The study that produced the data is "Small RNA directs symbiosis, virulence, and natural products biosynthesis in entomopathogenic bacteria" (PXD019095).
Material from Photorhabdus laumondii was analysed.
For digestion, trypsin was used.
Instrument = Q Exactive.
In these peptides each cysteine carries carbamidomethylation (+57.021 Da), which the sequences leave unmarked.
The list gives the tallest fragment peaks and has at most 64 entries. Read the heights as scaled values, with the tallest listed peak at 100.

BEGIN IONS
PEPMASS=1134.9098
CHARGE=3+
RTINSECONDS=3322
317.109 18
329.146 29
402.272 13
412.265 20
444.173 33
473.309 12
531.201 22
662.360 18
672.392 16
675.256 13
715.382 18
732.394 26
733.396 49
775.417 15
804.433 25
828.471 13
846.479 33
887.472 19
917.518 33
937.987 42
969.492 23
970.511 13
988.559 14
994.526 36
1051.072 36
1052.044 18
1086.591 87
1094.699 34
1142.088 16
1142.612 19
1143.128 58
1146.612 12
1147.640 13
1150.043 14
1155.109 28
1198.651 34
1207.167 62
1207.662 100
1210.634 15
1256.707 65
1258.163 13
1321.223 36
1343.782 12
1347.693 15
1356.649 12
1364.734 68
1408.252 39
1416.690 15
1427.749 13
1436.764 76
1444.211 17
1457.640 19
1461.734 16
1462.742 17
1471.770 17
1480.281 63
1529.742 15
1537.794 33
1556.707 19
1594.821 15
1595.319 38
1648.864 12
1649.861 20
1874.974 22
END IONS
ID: DVNDSGSSEVQIALLTAQINHLQGHFSEHKK - firm
Molecular formula: C146H232N44O50
Error: +3.3 ppm
Backbone bonds with an ion: 21 of 30
Protein's organism: Photorhabdus laumondii
Neutral mass: 3401.708 Da
Fragment ions:
317.109  internal NDS
329.146  b3
412.265  y3
444.173  b4
531.201  b5
675.256  b7
775.417  y6
887.472  y15++
937.987  y16++
969.492  y8
970.511  y8 isotope
994.526  y17++
1051.072  y18++
1086.591  y19++
1143.128  y20++
1198.651  y21-NH3++
1207.167  y21++
1207.662  y21++ isotope
1210.634  y10
1256.707  y22++
1321.223  y23++
1347.693  y11
1364.734  y24++
1408.252  y25++
1427.749  y26-H2O++
1436.764  y26++
1461.734  y12
1462.742  y12 isotope
1471.770  y27-NH3++
1480.281  y27++
1537.794  y28++
1594.821  y29++
1595.319  y29++ isotope
1874.974  y16